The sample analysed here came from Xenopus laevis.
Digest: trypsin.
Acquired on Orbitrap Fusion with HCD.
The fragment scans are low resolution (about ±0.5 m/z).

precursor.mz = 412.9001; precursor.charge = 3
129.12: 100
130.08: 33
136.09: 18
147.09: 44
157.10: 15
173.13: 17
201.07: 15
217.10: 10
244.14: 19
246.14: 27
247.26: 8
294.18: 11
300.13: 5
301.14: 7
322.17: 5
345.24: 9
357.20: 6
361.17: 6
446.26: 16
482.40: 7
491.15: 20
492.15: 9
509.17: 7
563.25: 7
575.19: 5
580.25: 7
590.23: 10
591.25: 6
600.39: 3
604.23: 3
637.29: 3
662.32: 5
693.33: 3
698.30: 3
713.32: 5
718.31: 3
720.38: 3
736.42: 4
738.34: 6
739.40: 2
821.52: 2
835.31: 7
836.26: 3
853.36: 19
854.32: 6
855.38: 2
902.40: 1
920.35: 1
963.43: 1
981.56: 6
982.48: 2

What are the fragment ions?
129.12 (y1-H2O), 136.09 (imm Y), 147.09 (y1), 173.13 (y3^2), 246.14 (y2), 345.24 (y3), 446.26 (y4), 491.15 (y8^2), 662.32 (b6), 720.38 (y6-H2O), 738.34 (y6), 739.40 (y6+i), 853.36 (y7), 854.32 (y7+i), 981.56 (y8), 982.48 (y8+i)

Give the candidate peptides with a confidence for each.
AALKDYETVVK
Confidence in the match: 99%

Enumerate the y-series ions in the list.
y1, y2, y3, y4, y6, y7 and y8.

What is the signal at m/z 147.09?
The ion observed at m/z 147.09 is y1. It represents the last residue (K), charge 1+.